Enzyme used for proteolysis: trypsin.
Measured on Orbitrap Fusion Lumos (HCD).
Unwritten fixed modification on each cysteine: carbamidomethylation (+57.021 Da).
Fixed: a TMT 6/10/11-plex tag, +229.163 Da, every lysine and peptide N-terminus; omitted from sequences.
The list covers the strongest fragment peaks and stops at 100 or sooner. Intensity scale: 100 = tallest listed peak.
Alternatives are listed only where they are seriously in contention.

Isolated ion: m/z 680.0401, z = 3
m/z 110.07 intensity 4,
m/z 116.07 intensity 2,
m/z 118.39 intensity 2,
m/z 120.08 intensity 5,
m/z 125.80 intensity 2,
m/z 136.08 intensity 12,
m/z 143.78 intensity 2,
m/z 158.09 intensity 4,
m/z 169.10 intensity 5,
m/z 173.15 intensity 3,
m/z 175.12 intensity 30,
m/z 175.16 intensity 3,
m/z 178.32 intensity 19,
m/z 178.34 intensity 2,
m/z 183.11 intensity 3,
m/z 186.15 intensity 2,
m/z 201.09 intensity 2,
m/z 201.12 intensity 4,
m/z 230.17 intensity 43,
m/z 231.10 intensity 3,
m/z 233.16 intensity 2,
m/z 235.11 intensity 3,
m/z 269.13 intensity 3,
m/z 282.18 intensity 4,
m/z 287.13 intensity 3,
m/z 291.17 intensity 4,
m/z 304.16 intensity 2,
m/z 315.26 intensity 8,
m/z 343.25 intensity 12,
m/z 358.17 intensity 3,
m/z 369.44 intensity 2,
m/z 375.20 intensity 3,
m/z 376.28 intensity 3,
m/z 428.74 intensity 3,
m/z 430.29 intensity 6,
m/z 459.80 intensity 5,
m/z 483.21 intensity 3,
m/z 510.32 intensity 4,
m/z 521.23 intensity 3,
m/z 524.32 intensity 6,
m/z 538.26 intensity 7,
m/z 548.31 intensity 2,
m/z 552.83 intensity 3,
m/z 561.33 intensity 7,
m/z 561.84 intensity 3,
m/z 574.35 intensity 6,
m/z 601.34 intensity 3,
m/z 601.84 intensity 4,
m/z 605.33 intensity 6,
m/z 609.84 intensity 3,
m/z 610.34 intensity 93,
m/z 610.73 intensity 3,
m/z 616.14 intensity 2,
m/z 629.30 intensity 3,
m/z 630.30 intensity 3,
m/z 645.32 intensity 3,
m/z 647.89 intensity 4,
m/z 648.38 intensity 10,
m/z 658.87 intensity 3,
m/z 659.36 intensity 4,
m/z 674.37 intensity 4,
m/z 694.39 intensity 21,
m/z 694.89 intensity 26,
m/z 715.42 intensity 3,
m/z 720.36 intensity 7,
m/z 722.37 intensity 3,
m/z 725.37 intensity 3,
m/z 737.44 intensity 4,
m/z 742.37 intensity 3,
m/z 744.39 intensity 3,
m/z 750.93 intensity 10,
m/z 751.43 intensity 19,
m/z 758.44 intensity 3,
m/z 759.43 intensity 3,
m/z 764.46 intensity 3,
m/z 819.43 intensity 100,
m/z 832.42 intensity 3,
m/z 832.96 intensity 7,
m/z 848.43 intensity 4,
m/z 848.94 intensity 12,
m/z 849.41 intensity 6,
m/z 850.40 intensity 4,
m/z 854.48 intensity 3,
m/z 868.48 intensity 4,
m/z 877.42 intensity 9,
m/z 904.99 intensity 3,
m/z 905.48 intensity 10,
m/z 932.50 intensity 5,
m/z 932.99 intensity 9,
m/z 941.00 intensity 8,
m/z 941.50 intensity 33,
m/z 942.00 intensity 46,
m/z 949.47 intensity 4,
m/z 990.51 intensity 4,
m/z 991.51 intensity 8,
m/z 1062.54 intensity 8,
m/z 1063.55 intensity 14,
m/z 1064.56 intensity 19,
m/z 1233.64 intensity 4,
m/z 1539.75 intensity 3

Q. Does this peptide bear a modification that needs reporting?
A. No modification to report.

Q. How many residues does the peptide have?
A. Length: 14 residues.

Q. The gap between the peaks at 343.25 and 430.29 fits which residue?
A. The step is 87.04; serine (S) has residue mass 87.03 and matches it.

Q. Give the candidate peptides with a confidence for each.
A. LSMKEGDPAIYAER
Estimated probability: 0.99
Lower-ranked matches: nothing close

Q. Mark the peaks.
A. Imm-Y (136.08), y1-NH3 (158.09), PA internal (169.10), y1 (175.12), AE internal (201.09), intact tag (230.17), YA internal (235.11), PAI internal (282.18), y2-NH3 (287.13), y2 (304.16), a1 (315.26), b1 (343.25), y3-NH3 (358.17), y3 (375.20), b2 (430.29), b4++ (459.80), y4-NH3 (521.23), b5++ (524.32), y4 (538.26), b6++ (552.83), b3 (561.33), b7-H2O++ (601.34), b7-NH3++ (601.84), b7++ (610.34), PAIYAE internal (645.32), b8++ (658.87), KEGD internal (659.36), p-NH3+++ (674.37), b9++ (694.39), b9++ isotope (694.89), y6 (722.37), b10++ (750.93), y7 (819.43), y13++ (848.43), b13++ (932.50), b13++ isotope (932.99)

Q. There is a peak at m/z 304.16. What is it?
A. The ion y2 gives the peak at m/z 304.16; it corresponds to the last 2 residues (ER), charge 1+.

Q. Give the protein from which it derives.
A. Testin (TES, Q9UGI8), residues 241 to 254.